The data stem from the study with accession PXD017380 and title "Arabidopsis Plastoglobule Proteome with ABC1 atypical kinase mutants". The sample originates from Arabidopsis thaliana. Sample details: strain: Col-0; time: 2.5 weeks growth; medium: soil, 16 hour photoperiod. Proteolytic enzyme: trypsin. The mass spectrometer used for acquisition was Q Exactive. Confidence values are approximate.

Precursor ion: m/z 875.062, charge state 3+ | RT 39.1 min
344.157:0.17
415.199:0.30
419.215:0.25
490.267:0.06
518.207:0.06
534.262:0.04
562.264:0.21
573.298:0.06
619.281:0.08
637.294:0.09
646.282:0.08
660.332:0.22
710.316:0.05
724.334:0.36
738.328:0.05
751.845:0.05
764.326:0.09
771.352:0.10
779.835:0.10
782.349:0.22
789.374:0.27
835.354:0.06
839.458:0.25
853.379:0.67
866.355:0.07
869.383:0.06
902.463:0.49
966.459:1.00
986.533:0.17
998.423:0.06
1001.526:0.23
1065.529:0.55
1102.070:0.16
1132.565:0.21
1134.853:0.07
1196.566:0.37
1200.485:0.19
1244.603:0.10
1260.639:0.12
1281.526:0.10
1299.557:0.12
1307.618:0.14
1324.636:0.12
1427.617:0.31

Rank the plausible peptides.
{"SQQAFGYSSEDVQMVIESM[Oxidation]ASQGK": "99%"}

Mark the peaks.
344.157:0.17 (b3)
415.199:0.30 (b4)
419.215:0.25 (?)
490.267:0.06 (y5)
518.207:0.06 (?)
534.262:0.04 (?)
562.264:0.21 (b5)
573.298:0.06 (y6-CH4SO)
619.281:0.08 (b6)
637.294:0.09 (y6)
646.282:0.08 (?)
660.332:0.22 (y7-CH4SO)
710.316:0.05 (?)
724.334:0.36 (y7)
738.328:0.05 (?)
751.845:0.05 (?)
764.326:0.09 (?)
771.352:0.10 (?)
779.835:0.10 (?)
782.349:0.22 (b7)
789.374:0.27 (y8-CH4SO)
835.354:0.06 (y8-H2O)
839.458:0.25 (?)
853.379:0.67 (y8)
866.355:0.07 (?)
869.383:0.06 (b8)
902.463:0.49 (y9-CH4SO)
966.459:1.00 (y9)
986.533:0.17 (?)
998.423:0.06 (?)
1001.526:0.23 (y10-CH4SO)
1065.529:0.55 (y10)
1102.070:0.16 (?)
1132.565:0.21 (y11-CH4SO)
1134.853:0.07 (?)
1196.566:0.37 (y11)
1200.485:0.19 (b11)
1244.603:0.10 (?)
1260.639:0.12 (y12-CH4SO)
1281.526:0.10 (b12-H2O)
1299.557:0.12 (b12)
1307.618:0.14 (y12-NH3)
1324.636:0.12 (y12)
1427.617:0.31 (b13)

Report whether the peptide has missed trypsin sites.
It has none.